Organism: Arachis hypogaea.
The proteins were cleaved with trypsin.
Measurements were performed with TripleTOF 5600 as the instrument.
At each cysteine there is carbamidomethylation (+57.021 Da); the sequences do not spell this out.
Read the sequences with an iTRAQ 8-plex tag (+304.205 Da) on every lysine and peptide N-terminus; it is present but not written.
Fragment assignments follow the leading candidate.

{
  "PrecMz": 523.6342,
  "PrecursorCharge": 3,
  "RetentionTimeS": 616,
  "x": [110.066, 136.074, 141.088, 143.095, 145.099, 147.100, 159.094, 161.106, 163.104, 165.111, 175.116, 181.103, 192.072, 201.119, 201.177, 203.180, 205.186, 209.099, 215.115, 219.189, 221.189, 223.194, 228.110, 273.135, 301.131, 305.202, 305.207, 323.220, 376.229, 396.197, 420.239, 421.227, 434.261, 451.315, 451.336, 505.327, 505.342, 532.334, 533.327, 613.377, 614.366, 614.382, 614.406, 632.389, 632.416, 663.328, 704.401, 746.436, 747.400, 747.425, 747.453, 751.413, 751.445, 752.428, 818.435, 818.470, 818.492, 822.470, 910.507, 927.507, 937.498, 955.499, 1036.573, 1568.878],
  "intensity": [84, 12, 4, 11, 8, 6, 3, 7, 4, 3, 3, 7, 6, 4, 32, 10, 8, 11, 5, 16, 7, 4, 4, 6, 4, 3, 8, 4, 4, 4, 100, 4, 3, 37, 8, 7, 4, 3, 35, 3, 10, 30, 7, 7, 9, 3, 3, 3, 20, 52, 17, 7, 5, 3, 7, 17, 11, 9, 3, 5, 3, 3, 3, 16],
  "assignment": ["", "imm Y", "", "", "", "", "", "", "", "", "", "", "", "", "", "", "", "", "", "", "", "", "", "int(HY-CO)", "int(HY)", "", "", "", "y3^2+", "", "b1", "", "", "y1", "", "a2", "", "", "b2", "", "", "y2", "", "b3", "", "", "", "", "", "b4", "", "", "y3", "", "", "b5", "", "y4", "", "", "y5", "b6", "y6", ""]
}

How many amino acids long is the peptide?
Number of residues: 8.

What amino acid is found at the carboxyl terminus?
Lysine, symbol K.

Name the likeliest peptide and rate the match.
DIVDAHYK (99%)

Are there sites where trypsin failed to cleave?
None.

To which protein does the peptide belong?
Glutamine synthetase (Ahy_A05g022752, A0A445D1F4), residues 171 to 178; it is shared, with other genes numbering 1.

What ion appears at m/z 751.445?
That's y3 at m/z 751.445, in other words the last 3 residues (HYK), charge 1+.